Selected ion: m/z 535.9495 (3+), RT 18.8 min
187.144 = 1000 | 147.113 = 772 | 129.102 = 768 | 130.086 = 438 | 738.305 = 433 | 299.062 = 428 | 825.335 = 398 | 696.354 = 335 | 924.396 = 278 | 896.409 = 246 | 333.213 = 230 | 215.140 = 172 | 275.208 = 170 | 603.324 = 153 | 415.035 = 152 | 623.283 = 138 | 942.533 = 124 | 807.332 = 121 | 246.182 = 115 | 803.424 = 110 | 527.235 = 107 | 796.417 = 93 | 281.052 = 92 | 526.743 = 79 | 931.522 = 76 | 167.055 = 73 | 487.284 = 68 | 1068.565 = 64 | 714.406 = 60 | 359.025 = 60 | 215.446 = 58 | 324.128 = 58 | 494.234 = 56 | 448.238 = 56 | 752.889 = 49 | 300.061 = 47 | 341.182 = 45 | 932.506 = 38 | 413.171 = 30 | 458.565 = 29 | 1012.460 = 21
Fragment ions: y1-H2O+ at 129.102; y1-NH3+ at 130.086; y1+ at 147.113; a2+ at 187.144; b2+ at 215.140; int ADH at 324.128; y9++ at 603.324; y11++ at 696.354; y12++ at 752.889; b7+ at 803.424; y7+ at 931.522
Sequence: TLADHHKEELERK
Match probability: 99%
Modified residues: none
Molecular formula: C68H112N22O23
Theoretical neutral mass: 1604.8271 Da
Mass error: -0.2 ppm
Explained intensity: 50%
Bonds covered: 6 of 12
Protein match: Probable JmjC domain-containing histone demethylation protein 2C (Jmjd1c, Q69ZK6)
Protein positions: 768-780
Observed mass: 1604.827 Da
Residues whose order the peaks leave open: A3-D4, E8-R12

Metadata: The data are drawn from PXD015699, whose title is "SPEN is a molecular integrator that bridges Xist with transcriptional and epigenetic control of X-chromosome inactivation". Origin (species): Mus musculus. The proteins underwent trypsin digestion. Mass spectrometer Q Exactive HF-X, fragmentation HCD.